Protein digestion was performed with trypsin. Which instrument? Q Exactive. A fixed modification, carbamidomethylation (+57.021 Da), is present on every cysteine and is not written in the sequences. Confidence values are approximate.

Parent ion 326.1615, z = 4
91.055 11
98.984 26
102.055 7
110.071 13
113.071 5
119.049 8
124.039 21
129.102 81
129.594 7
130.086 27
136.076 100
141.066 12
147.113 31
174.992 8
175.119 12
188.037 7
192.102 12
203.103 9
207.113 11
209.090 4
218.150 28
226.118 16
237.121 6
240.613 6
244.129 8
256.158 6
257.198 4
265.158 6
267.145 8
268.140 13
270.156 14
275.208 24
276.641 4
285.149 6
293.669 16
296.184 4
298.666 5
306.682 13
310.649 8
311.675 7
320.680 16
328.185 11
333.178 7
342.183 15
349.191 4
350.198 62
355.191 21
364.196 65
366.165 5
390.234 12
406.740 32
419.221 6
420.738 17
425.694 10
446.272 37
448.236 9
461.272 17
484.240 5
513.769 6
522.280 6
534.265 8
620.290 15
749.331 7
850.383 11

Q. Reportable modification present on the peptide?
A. No modifications to list.

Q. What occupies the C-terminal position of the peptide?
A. Lysine, symbol K.

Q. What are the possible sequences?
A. AYTEHRNPDAK, 99%

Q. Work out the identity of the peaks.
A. 136.076 [Imm-Y]; 129.102 [y(1)-H2O]; 147.113 [y(1)]; 218.150 [y(2)]; 130.086 [y(1)-NH3]; 110.071 [Imm-H]; 207.113 [a(2)]; 534.265 [y(9)^2]; 333.178 [y(3)]; 102.055 [Imm-E]; 419.221 [y(7)^2]